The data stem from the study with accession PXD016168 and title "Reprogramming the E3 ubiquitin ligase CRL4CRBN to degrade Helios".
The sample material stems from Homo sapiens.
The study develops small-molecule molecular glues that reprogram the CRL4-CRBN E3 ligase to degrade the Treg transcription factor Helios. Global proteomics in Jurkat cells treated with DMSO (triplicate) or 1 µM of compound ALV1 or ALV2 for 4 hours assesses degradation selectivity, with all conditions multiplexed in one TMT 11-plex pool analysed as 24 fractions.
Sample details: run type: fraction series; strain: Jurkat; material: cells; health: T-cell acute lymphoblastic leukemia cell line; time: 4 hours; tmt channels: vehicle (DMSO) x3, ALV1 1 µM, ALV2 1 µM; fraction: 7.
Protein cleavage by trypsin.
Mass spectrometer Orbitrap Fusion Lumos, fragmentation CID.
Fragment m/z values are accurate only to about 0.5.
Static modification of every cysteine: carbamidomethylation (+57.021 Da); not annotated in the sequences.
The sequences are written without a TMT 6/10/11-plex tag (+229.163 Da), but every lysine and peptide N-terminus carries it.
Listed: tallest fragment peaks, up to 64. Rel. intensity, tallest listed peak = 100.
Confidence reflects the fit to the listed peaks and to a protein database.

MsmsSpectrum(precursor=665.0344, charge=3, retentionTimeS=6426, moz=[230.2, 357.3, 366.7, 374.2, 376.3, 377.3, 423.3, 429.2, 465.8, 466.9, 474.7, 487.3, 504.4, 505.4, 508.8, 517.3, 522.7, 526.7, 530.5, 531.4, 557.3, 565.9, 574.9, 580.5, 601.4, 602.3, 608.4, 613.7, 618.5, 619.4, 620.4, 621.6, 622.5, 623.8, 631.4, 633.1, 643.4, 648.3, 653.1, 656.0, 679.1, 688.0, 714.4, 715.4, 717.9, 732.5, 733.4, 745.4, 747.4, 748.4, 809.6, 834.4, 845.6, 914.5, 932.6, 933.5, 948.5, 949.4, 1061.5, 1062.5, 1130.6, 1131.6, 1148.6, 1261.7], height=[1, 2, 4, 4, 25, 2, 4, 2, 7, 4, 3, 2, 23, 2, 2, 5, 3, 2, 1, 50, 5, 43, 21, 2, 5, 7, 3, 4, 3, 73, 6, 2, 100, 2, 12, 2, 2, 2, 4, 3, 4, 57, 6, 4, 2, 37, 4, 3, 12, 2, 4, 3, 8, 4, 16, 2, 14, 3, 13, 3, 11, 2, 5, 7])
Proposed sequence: SDDTVSNISLIDQK, probability 99%
Mods: only the fixed ones
Precursor mass error: +1.6 ppm
Share of listed intensity explained: 90%
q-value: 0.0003
Neutral mass: 1992.081 Da
Residues whose order the peaks leave open: S1-T4
Assigned peaks:
- b10-H2O++, 622.5
- y3, 619.4
- b11++, 688.0
- b8++, 531.4
- b9-H2O++, 565.9
- y4, 732.5
- y1, 376.3
- y2, 504.4
- b9++, 574.9
- y6, 932.6
- b7, 948.5
- b8, 1061.5
- b10++, 631.4
- b5, 747.4
- b9-H2O, 1130.6
- y5, 845.6
- b10, 1261.7
- y3-NH3, 602.3
- b7-H2O++, 465.8
- y3 isotope, 620.4
- y4-H2O, 714.4
- y3-H2O, 601.4
- b9, 1148.6
- y4++, 366.7
- y4 isotope, 733.4
- y5++, 423.3
- y6-H2O, 914.5
- b13++, 809.6
- b7 isotope, 949.4
- b7++, 474.7
- b12++, 745.4
- b8 isotope, 1062.5
- b6, 834.4
- y2-NH3, 487.3
- y6 isotope, 933.5
- b4, 648.3
- y2 isotope, 505.4
- y1 isotope, 377.3
- b5 isotope, 748.4